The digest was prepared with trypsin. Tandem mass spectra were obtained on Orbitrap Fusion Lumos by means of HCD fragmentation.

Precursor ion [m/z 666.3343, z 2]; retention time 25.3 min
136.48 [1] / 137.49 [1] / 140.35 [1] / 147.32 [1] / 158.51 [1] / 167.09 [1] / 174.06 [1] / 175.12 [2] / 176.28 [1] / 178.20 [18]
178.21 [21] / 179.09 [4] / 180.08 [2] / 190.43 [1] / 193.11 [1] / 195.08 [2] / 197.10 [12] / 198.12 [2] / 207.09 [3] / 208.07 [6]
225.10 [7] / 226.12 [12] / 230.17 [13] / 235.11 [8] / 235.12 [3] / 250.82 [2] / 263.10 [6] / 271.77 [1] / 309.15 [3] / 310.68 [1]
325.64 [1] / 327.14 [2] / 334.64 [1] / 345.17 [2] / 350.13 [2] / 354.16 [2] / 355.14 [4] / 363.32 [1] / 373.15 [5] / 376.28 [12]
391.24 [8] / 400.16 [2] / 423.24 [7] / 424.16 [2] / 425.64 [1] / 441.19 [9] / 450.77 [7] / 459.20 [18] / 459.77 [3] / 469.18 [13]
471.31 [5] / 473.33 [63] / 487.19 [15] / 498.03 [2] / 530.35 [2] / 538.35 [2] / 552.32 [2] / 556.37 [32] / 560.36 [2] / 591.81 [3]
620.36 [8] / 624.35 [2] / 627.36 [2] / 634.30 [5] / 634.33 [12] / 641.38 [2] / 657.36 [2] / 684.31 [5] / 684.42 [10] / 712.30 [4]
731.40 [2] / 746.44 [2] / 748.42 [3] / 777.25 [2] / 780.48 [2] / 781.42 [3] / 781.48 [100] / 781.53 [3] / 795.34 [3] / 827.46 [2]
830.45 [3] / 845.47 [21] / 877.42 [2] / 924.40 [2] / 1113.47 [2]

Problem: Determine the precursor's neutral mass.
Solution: From (m/z − 1.00728) × 2 we get 1330.654 Da.

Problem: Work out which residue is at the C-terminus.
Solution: K = lysine.

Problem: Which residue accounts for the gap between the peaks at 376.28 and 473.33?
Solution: Taking the difference yields 97.05, in agreement with proline (P), residue mass 97.05.

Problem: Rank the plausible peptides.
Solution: DFSHPQM(+15.99)PK(+229.16) - 0.99

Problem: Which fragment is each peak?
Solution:
ion	m/z
y1	376.28
y2	473.33
y3	620.36
y4	748.42
y5	845.47
y5²⁺	423.24
b2	263.10
b3	350.13
b4	487.19
b6	712.30
y3-CH4SO	556.37
y4-CH4SO	684.42
y4-NH3	731.40
y5-CH4SO	781.48
y5-CH4SO²⁺	391.24
b4-H2O	469.18
b7-CH4SO	795.34
a2	235.11
a4	459.20
a6	684.31
precursor-CH4SO²⁺	634.33
PQM(+15.99) internal	373.15
whole tag	230.17

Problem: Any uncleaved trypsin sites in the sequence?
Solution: There are none.